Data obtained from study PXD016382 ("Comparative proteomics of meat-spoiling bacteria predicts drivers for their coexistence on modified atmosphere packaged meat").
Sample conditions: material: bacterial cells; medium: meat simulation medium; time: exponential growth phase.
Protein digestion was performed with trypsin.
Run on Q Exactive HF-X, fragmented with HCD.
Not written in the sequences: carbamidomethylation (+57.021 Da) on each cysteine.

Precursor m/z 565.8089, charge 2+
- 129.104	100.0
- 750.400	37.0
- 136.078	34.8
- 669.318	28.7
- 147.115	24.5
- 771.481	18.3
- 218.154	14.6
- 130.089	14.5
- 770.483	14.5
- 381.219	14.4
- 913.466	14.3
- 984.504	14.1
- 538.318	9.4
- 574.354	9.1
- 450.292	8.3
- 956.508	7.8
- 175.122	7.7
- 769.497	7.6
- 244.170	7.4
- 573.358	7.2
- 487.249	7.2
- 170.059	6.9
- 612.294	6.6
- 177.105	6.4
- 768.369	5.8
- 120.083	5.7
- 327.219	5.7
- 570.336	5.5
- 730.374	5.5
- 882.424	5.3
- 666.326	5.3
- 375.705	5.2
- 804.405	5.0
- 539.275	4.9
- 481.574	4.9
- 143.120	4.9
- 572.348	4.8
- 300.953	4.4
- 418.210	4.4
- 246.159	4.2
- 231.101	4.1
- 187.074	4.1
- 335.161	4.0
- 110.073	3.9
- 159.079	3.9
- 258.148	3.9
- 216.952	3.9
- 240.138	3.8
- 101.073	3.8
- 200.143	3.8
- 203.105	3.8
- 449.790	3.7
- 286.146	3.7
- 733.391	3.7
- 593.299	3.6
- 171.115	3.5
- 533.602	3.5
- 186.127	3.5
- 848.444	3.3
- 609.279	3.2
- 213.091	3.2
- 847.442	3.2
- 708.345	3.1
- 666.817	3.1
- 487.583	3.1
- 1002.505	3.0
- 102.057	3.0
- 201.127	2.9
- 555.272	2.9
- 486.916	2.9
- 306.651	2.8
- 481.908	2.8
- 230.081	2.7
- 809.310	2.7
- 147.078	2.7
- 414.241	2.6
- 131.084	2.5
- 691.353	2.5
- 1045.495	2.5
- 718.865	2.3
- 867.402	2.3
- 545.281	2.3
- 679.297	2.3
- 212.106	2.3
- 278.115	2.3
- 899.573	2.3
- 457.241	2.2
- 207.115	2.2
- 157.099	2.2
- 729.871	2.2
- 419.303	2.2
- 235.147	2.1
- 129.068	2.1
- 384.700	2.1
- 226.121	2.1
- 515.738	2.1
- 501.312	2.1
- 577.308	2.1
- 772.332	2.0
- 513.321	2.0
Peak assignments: y1 +K (147.115), y2 +A (218.154), y3 +Y (381.219), y5 +PD (593.299), y7 +PN (804.405), b2 +GI (171.115), b3 +R (327.219), b5 +PN (538.318), b7 +PD (750.400), b7++ (375.705), b8 +Y (913.466), b8++ (457.241), b9 +A (984.504), y1-H2O (129.104), y1-NH3 (130.089), y2-H2O (200.143), y2-NH3 (201.127), a2 (143.120), a9 (956.508), imm Y (136.078)
First choice: GIRPNPDYAK
Chance of being right: 0.99
Modified residues: none
Theoretical neutral mass: 1129.5880 Da
Mass error: +13.5 ppm
Matched intensity: 48%
Bonds covered: 6 of 9
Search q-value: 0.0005
Measured neutral mass: 1129.603 Da
Residues whose order the peaks leave open: G1-I2, P4-N5, P6-D7